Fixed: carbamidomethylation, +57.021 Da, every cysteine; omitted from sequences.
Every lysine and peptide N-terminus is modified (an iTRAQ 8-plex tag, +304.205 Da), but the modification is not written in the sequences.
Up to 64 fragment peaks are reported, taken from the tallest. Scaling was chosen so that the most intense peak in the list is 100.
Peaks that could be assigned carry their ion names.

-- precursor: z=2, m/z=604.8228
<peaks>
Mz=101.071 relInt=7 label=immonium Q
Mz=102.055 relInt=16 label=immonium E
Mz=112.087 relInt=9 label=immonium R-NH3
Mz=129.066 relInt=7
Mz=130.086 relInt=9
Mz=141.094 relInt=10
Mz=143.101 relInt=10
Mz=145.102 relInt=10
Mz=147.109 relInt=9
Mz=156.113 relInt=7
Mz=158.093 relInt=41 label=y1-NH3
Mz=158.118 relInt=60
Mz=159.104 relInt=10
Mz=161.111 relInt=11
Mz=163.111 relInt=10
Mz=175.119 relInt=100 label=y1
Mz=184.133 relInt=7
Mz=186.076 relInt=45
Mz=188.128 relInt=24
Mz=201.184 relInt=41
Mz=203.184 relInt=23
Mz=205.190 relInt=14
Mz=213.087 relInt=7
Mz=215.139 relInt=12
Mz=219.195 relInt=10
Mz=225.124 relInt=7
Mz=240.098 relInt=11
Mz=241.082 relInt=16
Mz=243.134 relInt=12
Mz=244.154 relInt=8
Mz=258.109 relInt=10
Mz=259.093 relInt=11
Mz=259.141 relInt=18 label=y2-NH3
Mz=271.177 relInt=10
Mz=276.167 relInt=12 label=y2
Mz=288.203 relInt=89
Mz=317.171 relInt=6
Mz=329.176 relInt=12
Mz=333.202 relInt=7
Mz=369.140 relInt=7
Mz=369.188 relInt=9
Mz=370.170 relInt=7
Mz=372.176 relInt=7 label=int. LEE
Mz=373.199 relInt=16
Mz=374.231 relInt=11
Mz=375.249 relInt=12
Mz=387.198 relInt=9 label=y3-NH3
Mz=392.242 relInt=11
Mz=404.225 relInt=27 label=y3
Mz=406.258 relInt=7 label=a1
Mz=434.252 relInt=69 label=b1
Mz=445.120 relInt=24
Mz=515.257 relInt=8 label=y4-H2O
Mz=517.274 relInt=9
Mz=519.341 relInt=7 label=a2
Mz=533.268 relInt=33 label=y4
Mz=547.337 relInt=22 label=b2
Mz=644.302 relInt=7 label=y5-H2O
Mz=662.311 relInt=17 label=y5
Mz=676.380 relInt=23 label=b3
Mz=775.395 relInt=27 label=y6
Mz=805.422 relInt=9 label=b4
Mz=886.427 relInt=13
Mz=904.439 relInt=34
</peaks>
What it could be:
1. ELEEQTR [0.99]
Molecular formula: C43[13C]7H85N14[15N]O19
Error: -3.4 ppm
Matched intensity: 41%
Cleavages seen: 6 of 6
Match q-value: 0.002

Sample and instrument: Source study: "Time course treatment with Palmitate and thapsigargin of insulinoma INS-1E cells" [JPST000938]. Organism of origin: Rattus rattus. Sample conditions: material: INS-1E insulinoma cells; strain: INS-1E. Digestion enzyme: trypsin. Recorded with HCD fragmentation (instrument: LTQ Orbitrap Velos).